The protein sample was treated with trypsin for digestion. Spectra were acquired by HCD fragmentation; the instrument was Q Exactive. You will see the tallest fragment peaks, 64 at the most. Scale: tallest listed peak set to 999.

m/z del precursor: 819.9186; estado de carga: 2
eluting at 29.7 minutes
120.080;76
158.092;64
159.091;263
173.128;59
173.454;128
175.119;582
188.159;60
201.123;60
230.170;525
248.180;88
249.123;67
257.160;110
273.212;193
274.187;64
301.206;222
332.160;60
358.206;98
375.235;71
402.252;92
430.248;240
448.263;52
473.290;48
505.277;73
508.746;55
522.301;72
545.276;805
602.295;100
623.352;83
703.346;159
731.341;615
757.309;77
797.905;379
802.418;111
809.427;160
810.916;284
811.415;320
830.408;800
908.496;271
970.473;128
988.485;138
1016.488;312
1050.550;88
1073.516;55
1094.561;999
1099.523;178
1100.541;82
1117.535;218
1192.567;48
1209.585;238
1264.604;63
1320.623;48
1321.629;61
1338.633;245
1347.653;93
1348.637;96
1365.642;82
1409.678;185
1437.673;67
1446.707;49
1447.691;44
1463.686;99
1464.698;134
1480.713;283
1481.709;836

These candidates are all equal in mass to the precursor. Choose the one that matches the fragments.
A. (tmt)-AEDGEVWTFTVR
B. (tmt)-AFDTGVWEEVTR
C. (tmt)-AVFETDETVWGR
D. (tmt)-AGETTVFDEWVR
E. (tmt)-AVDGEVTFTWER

A, (tmt)-AEDGEVWTFTVR. Matched fragment ions of the b and y series: 20 for A, 6 for B, 4 for C, 7 for D and 4 for E.

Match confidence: almost certain
Labelled peaks: {"120.080": "Imm-F", "158.092": "y1-NH3", "159.091": "Imm-W", "173.128": "internal-TV-CO", "175.119": "y1", "201.123": "internal-TV", "230.170": "tag ion", "249.123": "internal-TF", "257.160": "y2-NH3", "273.212": "a1", "274.187": "y2", "301.206": "b1", "358.206": "y3-NH3", "375.235": "y3", "402.252": "a2", "430.248": "b2", "505.277": "y4-NH3", "522.301": "y4", "545.276": "b3", "602.295": "b4", "623.352": "y5", "703.346": "a5", "731.341": "b5", "802.418": "a6", "809.427": "y6", "810.916": "precursor-H2O²⁺", "811.415": "precursor-H2O²⁺ isotope", "830.408": "b6", "908.496": "y7", "1016.488": "b7", "1094.561": "y9", "1099.523": "b8-H2O", "1117.535": "b8", "1192.567": "y10-NH3", "1209.585": "y10", "1264.604": "b9", "1320.623": "y11-H2O", "1321.629": "y11-H2O isotope", "1338.633": "y11", "1347.653": "b10-H2O", "1365.642": "b10", "1446.707": "b11-H2O"}